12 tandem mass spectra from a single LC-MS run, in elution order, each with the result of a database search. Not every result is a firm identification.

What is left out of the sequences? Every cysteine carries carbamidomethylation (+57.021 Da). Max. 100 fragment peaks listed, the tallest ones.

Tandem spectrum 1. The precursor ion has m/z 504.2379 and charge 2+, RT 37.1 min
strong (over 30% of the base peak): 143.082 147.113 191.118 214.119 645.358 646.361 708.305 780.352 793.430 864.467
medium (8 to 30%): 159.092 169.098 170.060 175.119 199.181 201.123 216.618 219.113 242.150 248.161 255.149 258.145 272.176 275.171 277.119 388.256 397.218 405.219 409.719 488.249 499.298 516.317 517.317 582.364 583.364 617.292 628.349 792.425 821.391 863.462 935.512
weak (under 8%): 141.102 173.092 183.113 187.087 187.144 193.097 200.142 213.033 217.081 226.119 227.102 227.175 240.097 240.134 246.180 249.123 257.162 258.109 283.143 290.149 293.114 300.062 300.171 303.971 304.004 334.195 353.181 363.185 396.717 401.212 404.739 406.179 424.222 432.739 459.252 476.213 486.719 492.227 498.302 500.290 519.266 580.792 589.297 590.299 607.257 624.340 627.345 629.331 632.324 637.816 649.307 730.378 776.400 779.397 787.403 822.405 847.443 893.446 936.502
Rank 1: WLTDEDTK (high)
Matched peaks: 147.11 [y1] | 159.09 [imm. W] | 248.16 [y2] | 272.18 [a2] | 300.17 [b2] | 363.19 [y3] | 492.23 [y4] | 607.26 [y5] | 708.31 [y6] | 821.39 [y7]
Apparently also in the isolation window: AAAFEQLQK [z=2] - 143.08 [b2] | 214.12 [b3] | 275.17 [y2] | 388.26 [y3] | 516.32 [y4] | 645.36 [y5] | 792.43 [y6] | 863.46 [y7]

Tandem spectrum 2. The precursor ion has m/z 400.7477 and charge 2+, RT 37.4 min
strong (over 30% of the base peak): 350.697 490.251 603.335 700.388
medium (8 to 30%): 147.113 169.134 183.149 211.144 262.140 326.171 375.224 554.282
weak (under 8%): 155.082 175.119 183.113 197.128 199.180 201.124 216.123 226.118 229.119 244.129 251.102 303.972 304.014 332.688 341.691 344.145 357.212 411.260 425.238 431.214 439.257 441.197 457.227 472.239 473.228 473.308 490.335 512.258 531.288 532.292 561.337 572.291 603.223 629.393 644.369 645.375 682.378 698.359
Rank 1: PLDIKSK (low)
Matched peaks: 147.11 [y1] | 183.15 [a2] | 211.14 [b2] | 326.17 [b3] | 411.26 [a4] | 439.26 [b4]

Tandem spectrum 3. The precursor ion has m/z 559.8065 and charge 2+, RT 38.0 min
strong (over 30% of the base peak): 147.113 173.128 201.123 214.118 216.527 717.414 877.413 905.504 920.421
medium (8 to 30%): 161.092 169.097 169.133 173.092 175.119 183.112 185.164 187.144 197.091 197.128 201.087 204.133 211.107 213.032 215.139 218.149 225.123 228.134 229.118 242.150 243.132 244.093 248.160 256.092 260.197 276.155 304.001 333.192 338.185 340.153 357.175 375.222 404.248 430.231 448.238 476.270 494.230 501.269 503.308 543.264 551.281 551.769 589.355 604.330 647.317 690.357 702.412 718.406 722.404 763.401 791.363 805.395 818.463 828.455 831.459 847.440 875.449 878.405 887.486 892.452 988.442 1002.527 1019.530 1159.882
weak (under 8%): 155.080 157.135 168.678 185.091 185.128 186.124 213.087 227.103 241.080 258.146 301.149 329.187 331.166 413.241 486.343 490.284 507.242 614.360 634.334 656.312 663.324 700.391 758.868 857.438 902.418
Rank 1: VNSTINELTK (very high)
Matched peaks: 147.11 [y1] | 186.12 [a2] | 197.09 [b2-NH3] | 214.12 [b2] | 248.16 [y2] | 301.15 [b3] | 357.18 [internal-INE] | 490.28 [y4] | 501.27 [y9-H2O(2+)] | 604.33 [y5] | 700.39 [y6-NH3] | 717.41 [y6] | 818.46 [y7] | 887.49 [y8-H2O] | 905.50 [y8] | 1019.53 [y9]
Apparently also in the isolation window: GSEEELTDIK [z=2] - 260.20 [y2] | 375.22 [y3] | 476.27 [y4] | 589.36 [y5] | 847.44 [y7]

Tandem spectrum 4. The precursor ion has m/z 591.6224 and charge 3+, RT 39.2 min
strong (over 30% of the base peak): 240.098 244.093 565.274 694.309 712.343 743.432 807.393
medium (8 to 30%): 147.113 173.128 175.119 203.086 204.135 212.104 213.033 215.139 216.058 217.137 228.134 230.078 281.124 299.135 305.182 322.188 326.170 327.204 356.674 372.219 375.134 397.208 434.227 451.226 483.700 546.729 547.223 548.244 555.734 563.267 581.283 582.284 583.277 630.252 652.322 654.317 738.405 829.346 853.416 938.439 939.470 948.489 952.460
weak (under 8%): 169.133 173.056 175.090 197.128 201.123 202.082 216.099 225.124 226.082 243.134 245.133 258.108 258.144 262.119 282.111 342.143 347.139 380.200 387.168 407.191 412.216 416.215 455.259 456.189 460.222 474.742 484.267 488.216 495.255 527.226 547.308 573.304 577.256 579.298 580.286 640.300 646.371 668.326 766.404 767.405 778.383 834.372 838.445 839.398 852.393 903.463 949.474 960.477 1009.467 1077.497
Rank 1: VQVQDNEGCPVEATVK (high)
Matched peaks: 147.11 [y1] | 201.12 [y4-NH3(2+)] | 228.13 [b2] | 327.20 [b3] | 372.22 [y7(2+)] | 455.26 [b4] | 547.31 [y5] | 646.37 [y6] | 743.43 [y7] | 852.39 [b8-H2O] | 903.46 [y8] | 960.48 [y9]
Apparently also in the isolation window: GDAMIMEETGK [z=2] - 173.06 [b2] | 204.14 [y2] | 244.09 [b3] | 305.18 [y3] | 375.13 [b4] | 434.23 [y4] | 488.22 [b5] | 563.27 [y5] | 694.31 [y6] | 807.39 [y7] | 1009.47 [y9]

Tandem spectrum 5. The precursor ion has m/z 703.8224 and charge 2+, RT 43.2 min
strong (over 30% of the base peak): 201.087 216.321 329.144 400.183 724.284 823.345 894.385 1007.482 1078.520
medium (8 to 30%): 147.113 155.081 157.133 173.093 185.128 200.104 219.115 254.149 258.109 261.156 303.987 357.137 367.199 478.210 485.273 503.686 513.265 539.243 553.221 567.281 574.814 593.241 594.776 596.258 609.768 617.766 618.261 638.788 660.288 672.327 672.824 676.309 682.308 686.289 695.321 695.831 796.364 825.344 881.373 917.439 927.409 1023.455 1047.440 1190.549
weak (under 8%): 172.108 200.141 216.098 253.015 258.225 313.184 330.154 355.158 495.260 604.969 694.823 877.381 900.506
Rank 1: AEQAIAVMDDSEK (high)
Matched peaks: 147.11 [y1] | 157.13 [internal-AI-CO] | 172.11 [internal-QA-CO] | 173.09 [a2] | 185.13 [internal-AI] | 200.10 [internal-QA] | 201.09 [b2] | 258.11 [internal-EQ] | 329.14 [b3] | 400.18 [b4] | 478.21 [y4] | 485.27 [a5] | 495.26 [b5-H2O] | 513.27 [b5] | 567.28 [b6-NH3] | 593.24 [y5] | 594.78 [y11-H2O(2+)] | 694.82 [precursor-H2O(2+)] | 695.32 [precursor-NH3(2+)] | 724.28 [y6] | 823.35 [y7] | 894.39 [y8] | 1007.48 [y9] | 1078.52 [y10]

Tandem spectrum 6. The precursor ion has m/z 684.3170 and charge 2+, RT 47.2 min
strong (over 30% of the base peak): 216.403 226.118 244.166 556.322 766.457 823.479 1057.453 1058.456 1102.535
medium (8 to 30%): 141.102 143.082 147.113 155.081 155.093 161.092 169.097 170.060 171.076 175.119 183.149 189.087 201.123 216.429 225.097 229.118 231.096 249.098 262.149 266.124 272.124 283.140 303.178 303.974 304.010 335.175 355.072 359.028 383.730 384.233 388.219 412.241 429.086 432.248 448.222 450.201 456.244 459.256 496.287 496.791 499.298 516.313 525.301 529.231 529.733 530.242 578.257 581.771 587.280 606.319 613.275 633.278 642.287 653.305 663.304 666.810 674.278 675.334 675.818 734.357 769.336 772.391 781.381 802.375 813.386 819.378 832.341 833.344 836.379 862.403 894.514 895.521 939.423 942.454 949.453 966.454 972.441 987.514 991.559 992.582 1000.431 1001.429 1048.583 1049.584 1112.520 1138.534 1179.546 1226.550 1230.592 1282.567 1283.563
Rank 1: STTELDDFPTNK (high)
Matched peaks: 147.11 [y1] | 161.09 [a2] | 171.08 [b2-H2O] | 189.09 [b2] | 272.12 [b3-H2O] | 459.26 [y4] | 581.77 [y10-NH3(2+)] | 606.32 [y5] | 836.38 [y7] | 949.45 [y8] | 1179.55 [y10]
Apparently also in the isolation window: HQDDLQDVIER [z=2] - 175.12 [y1] | 266.12 [b2] | 516.31 [y4] | 987.51 [y8] | 1102.54 [y9] | 1230.59 [y10]

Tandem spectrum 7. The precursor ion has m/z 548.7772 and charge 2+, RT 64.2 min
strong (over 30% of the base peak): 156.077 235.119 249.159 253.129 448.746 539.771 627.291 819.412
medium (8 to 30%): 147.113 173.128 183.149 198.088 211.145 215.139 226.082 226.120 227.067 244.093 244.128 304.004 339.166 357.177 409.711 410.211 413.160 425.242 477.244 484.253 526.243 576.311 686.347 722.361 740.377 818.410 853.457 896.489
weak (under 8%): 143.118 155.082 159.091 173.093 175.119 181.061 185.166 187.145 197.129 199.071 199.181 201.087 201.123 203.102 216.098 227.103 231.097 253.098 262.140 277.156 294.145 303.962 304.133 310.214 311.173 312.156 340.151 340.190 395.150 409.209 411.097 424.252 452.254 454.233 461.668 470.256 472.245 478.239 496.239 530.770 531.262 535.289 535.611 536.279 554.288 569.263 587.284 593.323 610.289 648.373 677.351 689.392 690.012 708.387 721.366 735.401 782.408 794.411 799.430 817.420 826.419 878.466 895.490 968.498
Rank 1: QDLLTLCPH (very high)
Matched peaks: 156.08 [y1] | 216.10 [a2] | 226.08 [b2-H2O] | 227.07 [b2-NH3] | 235.12 [y2-H2O] | 244.09 [b2] | 253.13 [y2] | 339.17 [b3-H2O] | 340.15 [b3-NH3] | 357.18 [b3] | 395.15 [y3-H2O] | 413.16 [y3] | 452.25 [b4-H2O] | 470.26 [b4] | 526.24 [y4] | 539.77 [precursor-H2O(2+)] | 627.29 [y5] | 722.36 [y6-H2O] | 740.38 [y6] | 826.42 [b7-H2O] | 853.46 [y7]

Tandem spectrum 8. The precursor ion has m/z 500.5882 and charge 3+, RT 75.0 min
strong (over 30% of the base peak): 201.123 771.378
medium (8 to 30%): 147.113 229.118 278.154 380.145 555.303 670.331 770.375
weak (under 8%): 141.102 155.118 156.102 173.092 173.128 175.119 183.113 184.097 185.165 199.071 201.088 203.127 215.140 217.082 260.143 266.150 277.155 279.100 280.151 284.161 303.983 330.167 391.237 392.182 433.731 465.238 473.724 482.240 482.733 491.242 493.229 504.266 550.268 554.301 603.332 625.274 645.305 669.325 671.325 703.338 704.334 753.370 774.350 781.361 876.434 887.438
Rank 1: EAIVAEIEDFHAR (moderate); alternatively DYVLQETM[Oxidation]IIMK (very low)
The fragments do not clearly separate these candidates.
Matched peaks under the best match: 173.09 [a2] | 175.12 [y1] | 201.09 [b2] | 645.31 [y5] | 774.35 [y6] | 887.44 [y7]

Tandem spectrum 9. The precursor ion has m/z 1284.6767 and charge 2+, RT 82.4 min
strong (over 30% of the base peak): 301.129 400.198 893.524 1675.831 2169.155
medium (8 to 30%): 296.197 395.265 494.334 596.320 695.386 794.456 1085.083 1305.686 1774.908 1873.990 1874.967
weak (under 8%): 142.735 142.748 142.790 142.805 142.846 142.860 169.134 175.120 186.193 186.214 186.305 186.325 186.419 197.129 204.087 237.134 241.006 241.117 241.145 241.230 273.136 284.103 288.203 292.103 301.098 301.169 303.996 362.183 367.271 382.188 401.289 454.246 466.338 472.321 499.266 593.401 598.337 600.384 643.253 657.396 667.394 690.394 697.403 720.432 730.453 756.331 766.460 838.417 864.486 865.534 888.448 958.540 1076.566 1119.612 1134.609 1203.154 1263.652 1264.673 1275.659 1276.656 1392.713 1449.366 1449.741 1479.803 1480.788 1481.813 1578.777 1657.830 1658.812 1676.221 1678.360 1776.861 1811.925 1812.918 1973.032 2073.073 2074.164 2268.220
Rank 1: YHVPVVVVPEGSPSYTQEQAILR (very high)
Matched peaks: 169.13 [internal-VP-CO] | 175.12 [y1] | 197.13 [internal-VP] | 237.13 [internal-HV] | 273.14 [a2] | 288.20 [y2] | 296.20 [internal-VPV] | 301.13 [b2] | 382.19 [b3-H2O] | 395.27 [internal-VPVV] | 400.20 [b3] | 401.29 [y3] | 472.32 [y4] | 494.33 [internal-PVVVV] | 596.32 [b5] | 600.38 [y5] | 667.39 [a6] | 695.39 [b6] | 766.46 [a7] | 794.46 [b7] | 838.42 [y15(2+)] | 865.53 [a8] | 893.52 [b8] | 958.54 [y8] | 1076.57 [y20-NH3(2+)] | 1085.08 [y20(2+)] | 1119.61 [b10] | 1134.61 [y21(2+)] | 1203.15 [y22(2+)] | 1275.66 [precursor-H2O(2+)] | 1305.69 [y11] | 1392.71 [y12] | 1449.74 [y13] | 1578.78 [y14] | 1657.83 [y15-H2O] | 1658.81 [y15-NH3] | 1675.83 [y15] | 1774.91 [y16] | 1873.99 [y17] | 1973.03 [y18] | 2169.16 [y20] | 2268.22 [y21]

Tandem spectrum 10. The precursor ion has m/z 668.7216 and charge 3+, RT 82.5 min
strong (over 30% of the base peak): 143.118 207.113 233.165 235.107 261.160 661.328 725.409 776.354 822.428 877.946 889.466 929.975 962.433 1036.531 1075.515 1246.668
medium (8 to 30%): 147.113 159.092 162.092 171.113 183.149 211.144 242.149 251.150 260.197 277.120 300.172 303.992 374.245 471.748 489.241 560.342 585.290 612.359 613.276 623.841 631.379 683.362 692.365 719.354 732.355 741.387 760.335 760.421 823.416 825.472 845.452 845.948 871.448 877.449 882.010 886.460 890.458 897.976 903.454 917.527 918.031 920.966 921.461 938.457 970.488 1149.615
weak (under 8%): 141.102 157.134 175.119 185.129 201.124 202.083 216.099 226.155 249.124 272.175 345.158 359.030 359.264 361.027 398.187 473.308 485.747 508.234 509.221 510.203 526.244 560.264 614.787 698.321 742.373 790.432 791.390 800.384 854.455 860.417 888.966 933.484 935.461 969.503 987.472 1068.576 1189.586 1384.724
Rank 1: AVAISLPKGVVEVTHDLQK (high)
Matched peaks: 143.12 [a2] | 147.11 [y1] | 171.11 [b2] | 242.15 [b3] | 725.41 [y13(2+)] | 741.39 [y6] | 825.47 [y15(2+)] | 882.01 [y16(2+)] | 917.53 [y17(2+)] | 918.03 [y17(2+) isotope] | 969.50 [y8] | 1068.58 [y9] | 1149.62 [y10-H2O]
Apparently also in the isolation window: FSQM[Oxidation]LHPIFEEASNVIK [z=3] - 235.11 [b2] | 260.20 [y2] | 359.26 [y3] | 473.31 [y4] | 510.20 [b4] | 560.34 [y5] | 631.38 [y6] | 760.42 [y7] | 889.47 [y8] | 970.49 [b8] | 1036.53 [y9] | 1246.67 [y11]

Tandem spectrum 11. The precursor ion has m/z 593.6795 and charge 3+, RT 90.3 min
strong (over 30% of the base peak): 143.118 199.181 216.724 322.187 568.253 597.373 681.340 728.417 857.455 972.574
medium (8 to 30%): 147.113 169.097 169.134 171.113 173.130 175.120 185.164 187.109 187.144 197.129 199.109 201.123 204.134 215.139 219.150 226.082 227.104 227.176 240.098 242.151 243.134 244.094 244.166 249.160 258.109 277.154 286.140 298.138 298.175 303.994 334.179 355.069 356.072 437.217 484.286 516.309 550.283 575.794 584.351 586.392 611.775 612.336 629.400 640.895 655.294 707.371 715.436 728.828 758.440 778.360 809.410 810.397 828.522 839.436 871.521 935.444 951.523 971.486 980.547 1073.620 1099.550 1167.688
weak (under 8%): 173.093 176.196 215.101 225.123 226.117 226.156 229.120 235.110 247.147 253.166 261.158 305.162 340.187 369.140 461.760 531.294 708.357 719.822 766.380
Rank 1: LQEQLPELLETIKPK (high)
Matched peaks: 147.11 [y1] | 225.12 [b2-NH3] | 226.16 [y2-H2O] | 242.15 [b2] | 244.17 [y2] | 584.35 [y10(2+)] | 586.39 [y5] | 612.34 [b5] | 640.90 [y11(2+)] | 715.44 [y6] | 828.52 [y7] | 951.52 [b8] | 1167.69 [y10]
Apparently also in the isolation window: IRVDIMENQIMDFR [z=3] - 175.12 [y1] | 322.19 [y2] | 437.22 [y3] | 484.29 [b4] | 568.25 [y4] | 597.37 [b5] | 681.34 [y5] | 728.42 [b6] | 857.46 [b7]

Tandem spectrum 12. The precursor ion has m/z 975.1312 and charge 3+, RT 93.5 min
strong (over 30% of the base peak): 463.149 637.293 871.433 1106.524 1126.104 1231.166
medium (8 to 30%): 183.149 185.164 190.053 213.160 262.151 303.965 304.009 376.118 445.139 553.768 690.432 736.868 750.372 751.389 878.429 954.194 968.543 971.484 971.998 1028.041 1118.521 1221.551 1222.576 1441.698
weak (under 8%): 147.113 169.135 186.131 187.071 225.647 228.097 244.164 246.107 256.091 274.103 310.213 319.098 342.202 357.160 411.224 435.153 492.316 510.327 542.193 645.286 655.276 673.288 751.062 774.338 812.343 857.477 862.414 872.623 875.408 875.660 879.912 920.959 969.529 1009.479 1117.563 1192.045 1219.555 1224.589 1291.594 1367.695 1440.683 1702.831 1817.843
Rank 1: VIESISPDGHEYIYVDPMQLPYDSR (high)
Matched peaks: 185.16 [a2] | 213.16 [b2] | 262.15 [y2] | 342.20 [b3] | 357.16 [internal-PMQ] | 411.22 [b4-H2O] | 553.77 [y9(2+)] | 637.29 [y5] | 750.37 [y6] | 878.43 [y7] | 1009.48 [y8] | 1106.52 [y9] | 1221.55 [y10] | 1291.59 [y22(2+)] | 1440.68 [b13] | 1441.70 [b13 isotope] | 1702.83 [b15] | 1817.84 [b16]

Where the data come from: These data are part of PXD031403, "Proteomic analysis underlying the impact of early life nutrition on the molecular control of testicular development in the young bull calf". The biological material was derived from Bos taurus. Holstein bull calves were fed a high or moderate plane of nutrition for the first 12 weeks of life. Testes parenchyma proteomes were compared to see how early life nutrition affects testicular development. Sample details: material: testes parenchyma. The proteins underwent trypsin digestion. How were the spectra acquired? On Q Exactive, using HCD.